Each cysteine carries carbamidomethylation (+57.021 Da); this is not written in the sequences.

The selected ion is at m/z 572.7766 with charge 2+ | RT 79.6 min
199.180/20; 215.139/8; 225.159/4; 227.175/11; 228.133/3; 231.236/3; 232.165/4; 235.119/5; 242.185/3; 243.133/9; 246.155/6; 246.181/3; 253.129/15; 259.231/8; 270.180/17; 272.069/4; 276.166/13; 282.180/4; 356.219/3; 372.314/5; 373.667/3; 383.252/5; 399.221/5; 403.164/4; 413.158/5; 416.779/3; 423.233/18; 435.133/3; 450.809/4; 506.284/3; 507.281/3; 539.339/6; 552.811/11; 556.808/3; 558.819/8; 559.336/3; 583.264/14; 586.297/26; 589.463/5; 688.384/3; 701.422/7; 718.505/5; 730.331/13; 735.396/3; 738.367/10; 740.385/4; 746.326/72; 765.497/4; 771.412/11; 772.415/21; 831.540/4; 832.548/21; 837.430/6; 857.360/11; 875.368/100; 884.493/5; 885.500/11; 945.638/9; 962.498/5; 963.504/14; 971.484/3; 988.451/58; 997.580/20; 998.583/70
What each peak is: int(LE-CO) at 215.139; a2 at 242.185; int(LE) at 243.133; b2 at 270.180; y2 at 276.166; y5 2+ at 373.667; b3 at 399.221; int(LEC) at 403.164; y3 at 423.233; y4 at 586.297; y5 at 746.326; y6-H2O at 857.360; y6 at 875.368; y7 at 988.451
Proposed peptide: [Carbamyl]-LLECYFTR
Certainty: near certain, 99%
PTMs: carbamylation on the N-terminus; Theoretical neutral mass: 1143.5383 Da; Precursor error: +0.3 ppm; Share of listed intensity explained: 45%; Protein match: E3 ubiquitin-protein ligase HUWE1 (HUWE1, Q7Z6Z7); Residues: 4123-4130; Species: Homo sapiens

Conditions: Origin (species): Homo sapiens. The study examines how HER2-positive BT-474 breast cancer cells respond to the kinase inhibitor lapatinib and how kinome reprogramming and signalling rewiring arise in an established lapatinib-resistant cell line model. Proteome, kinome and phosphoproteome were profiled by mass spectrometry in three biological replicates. Sample conditions: strain: BT-474; material: cultured breast cancer cells; extract: full proteome, hydrophilic strong anion exchange fractionation; fraction: 15. Proteolysis: trypsin. Fragmentation used: HCD.